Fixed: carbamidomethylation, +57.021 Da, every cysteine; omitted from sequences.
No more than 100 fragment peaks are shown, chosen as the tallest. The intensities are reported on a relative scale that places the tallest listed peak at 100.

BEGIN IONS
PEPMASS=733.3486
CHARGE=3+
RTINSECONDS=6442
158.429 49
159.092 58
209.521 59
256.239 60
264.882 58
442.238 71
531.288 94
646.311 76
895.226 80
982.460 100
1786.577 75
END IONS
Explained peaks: 531.29 y5 | 646.31 y6 | 982.46 y17++ | 159.09 imm. W
Ranked matches:
1. FSSWTDLSNRNLMDGGLER (low)
Neutral mass: 2197.024 Da

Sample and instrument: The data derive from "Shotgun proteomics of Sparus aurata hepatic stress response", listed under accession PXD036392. Sample organism: Sparus aurata. Cleaved with trypsin. The spectra were recorded on Q Exactive.